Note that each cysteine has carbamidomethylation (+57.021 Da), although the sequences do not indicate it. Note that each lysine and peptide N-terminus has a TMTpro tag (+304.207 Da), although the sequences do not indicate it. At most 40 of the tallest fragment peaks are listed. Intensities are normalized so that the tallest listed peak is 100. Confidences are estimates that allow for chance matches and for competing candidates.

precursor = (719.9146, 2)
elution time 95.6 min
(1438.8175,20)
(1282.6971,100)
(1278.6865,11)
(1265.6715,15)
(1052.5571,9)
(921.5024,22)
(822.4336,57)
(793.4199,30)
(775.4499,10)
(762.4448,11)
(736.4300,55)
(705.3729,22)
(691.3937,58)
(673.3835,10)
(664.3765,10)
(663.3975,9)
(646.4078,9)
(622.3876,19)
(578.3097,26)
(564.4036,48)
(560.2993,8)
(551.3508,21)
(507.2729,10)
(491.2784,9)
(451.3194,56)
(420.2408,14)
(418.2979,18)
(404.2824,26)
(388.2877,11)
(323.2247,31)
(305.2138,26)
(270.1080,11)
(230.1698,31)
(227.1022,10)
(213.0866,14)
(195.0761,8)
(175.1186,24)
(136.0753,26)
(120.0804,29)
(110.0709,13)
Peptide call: LLDEYNLVR
Reliability: 0.90
Next best: none
Modified residues: only the fixed ones
Error: -0.4 ppm
Explained intensity: 19%
Cleavages seen: 5 of 8
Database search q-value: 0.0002
Protein: Neurogenic locus notch homolog protein 1 (Notch1, Q01705)
Residues: 2102-2110
Species: Mus musculus
Order not fixed by the main ion series: L2-D3, Y5-N6, L7-V8
Peak identities:
* 136.0753 = imm. Y
* 175.1186 = y1+
* 305.2138 = intact tag
* 418.2979 = b1+
* 646.4078 = b3+
* 664.3765 = y5+
* 775.4499 = b4+
* 793.4199 = y6+
* 1052.5571 = b6+
* 1438.8175 = precursor+

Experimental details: Sampled organism(s): Mus musculus. Sample details: material: chondrocytes; extract: total protein (unenriched); fraction: 05. The peptides come from proteins digested with trypsin. For these measurements the instrument was Orbitrap Fusion Lumos.